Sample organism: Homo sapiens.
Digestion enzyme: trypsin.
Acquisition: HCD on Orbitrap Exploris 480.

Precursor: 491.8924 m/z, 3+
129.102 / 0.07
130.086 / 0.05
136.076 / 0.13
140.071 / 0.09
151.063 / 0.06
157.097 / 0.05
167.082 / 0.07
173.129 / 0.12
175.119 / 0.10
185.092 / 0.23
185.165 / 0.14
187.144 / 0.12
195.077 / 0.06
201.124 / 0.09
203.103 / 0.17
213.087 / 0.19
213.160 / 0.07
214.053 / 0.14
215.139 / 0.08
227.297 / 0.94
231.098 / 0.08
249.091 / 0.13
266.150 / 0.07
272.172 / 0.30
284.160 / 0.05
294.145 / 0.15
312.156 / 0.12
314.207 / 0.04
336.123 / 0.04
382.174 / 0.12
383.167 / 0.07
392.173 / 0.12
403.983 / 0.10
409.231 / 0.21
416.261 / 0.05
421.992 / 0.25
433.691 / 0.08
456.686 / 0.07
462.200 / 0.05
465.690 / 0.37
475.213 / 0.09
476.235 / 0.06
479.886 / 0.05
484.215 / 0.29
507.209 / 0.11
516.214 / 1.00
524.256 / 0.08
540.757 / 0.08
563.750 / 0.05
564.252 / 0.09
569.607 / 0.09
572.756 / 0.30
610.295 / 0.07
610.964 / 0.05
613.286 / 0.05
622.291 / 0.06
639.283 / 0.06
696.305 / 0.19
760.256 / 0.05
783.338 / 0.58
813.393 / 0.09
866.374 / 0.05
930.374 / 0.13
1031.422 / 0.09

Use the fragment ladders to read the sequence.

The neutral mass of the precursor (m/z 491.8924, 3+) is 1472.655 Da.

Take water plus a proton (19.018) as the start and read the y series from the C-terminus:
y1 175.119: +156.101 = R
y2 272.172: +97.053 = P
y3 409.231: +137.059 = H
y4 524.256: +115.025 = D
y5 639.283: +115.027 = D
y6 696.305: +57.022 = G
y7 783.338: +87.033 = S
y8 930.374: +147.036 = M(+15.99)
y9 1031.422: +101.048 = T
Remainder from the last y ion to MH+: 442.24 = residues left unassigned

Combined: [gap 442.24]TM(ox)SGDDHPR. These steps give only the mass of each gap.

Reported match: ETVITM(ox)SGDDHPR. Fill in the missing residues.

ETVI weighs 442.243, for the gap of 442.24.
Calculated mass 1472.657 Da; observed 1472.655 Da.

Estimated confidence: confident, 99%
Assigned peaks:
mz,ion
173.129,int(TV-CO)
175.119,y1
185.165,int(VI-CO)
187.144,int(IT-CO)
201.124,int(TV)
203.103,a2
213.087,b2-H2O
213.160,int(VI)
215.139,int(IT)
231.098,b2
249.091,int(TM(ox))
272.172,y2
312.156,b3-H2O
314.207,int(TVI)
336.123,int(TM(ox)S)
382.174,y10+++
383.167,y7-H2O++
392.173,y7++
409.231,y3
433.691,y8-CH4SO++
456.686,y8-H2O++
465.690,y8++
484.215,y9-CH4SO++
507.209,y9-H2O++
516.214,y9++
524.256,y4
540.757,y10-CH4SO++
563.750,y10-H2O++
572.756,y10++
613.286,y11-H2O++
622.291,y11++
639.283,y5
696.305,y6
783.338,y7
866.374,y8-CH4SO
930.374,y8
1031.422,y9